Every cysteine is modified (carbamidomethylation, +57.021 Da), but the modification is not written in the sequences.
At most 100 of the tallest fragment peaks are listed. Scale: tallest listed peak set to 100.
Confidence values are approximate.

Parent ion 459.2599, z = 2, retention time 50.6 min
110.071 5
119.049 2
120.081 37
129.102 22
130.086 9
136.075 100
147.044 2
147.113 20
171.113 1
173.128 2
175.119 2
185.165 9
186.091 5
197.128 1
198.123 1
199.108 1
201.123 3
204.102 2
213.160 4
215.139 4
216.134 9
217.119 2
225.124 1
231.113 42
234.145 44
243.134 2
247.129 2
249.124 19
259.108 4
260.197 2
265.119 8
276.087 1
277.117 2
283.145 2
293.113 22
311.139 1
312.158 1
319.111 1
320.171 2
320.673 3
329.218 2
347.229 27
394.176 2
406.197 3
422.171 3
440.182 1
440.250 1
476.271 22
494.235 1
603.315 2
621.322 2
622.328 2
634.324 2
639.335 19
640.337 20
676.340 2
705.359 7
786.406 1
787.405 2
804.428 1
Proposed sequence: LVAGMGEIK - 0.85
Modified residues: none | Chemical formula: C40H72N10O12S | Monoisotopic mass: 916.5052 Da | Mass error: +0.1 ppm | Matched intensity: 15% | Residues whose order the peaks leave open: G4-E7
Marked peaks:
- y1, 147.11
- y2, 260.20
- y6, 634.32
- y7, 705.36
- y8, 804.43
- b2, 213.16
- y1-H2O, 129.10
- y1-NH3, 130.09
- y8-NH3, 787.41
- a2, 185.17

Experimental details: Digestion was done with trypsin. Acquired on Orbitrap Exploris 480 with HCD.